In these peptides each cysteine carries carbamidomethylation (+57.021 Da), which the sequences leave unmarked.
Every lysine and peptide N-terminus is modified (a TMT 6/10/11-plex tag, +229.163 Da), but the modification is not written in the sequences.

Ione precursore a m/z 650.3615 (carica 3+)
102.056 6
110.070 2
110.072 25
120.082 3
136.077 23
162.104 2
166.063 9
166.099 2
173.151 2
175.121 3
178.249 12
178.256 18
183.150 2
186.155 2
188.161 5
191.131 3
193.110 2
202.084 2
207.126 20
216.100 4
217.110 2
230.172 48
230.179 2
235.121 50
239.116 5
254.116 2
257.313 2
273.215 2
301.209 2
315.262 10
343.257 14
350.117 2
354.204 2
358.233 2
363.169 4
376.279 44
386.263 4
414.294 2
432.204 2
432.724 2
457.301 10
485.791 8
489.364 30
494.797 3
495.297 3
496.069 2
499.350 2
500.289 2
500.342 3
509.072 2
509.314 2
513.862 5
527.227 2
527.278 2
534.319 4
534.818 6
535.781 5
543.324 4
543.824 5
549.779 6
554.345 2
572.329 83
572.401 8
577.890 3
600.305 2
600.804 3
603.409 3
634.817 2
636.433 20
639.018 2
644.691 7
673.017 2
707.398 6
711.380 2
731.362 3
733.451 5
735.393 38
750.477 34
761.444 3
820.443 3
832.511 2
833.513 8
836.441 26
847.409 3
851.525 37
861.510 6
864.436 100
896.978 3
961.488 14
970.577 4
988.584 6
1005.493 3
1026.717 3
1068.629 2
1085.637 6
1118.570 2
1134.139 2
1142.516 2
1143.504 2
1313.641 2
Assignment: INDYEPHTNFLK, very high, 99%
Modifications: only the fixed ones | Chemical formula: C84[13C]8H139N19[15N]2O25 | Monoisotopic mass: 1948.0460 Da | Explained intensity: 80% | Cleavages seen: 11 of 11 | Organism: Desulfitobacterium hafniense | Precursor neutral mass: 1948.063 Da
What each peak is:
  102.06 immonium E
  110.07 immonium H
  120.08 immonium F
  136.08 immonium Y
  207.13 int PH-CO
  216.10 int TN
  230.17 tag ion
  235.12 int PH
  239.12 int HT
  315.26 a1
  343.26 b1
  363.17 int TNF
  376.28 y1
  457.30 b2
  485.79 y6-H2O^2+
  489.36 y2
  494.80 y6^2+
  495.30 y6^2+ isotope
  527.23 int YEPH
  534.32 y7-H2O^2+
  543.32 y7^2+
  543.82 y7^2+ isotope
  549.78 b7^2+
  572.33 b3
  600.31 b8^2+
  600.80 b8^2+ isotope
  636.43 y3
  644.69 precursor-NH3^3+
  707.40 a4
  733.45 y4-NH3
  735.39 b4
  750.48 y4
  833.51 y5-H2O
  836.44 a5
  847.41 b5-NH3
  851.53 y5
  864.44 b5
  961.49 b6
  970.58 y6-H2O
  988.58 y6
  1085.64 y7
  1313.64 b9

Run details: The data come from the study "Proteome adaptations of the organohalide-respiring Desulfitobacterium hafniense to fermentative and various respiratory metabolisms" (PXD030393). Sample from Desulfitobacterium hafniense DCB-2. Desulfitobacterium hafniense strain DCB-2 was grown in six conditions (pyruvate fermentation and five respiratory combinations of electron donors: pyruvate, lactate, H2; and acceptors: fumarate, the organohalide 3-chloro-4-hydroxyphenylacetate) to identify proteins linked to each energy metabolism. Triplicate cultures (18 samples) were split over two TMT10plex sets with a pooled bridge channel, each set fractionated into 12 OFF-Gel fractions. Sample details: strain: DCB-2; material: cells; extract: OFF-Gel peptide fraction; fraction: 04. The sample was digested using trypsin. Mass spectrometer: Orbitrap Fusion Lumos. Fragmentation method: HCD.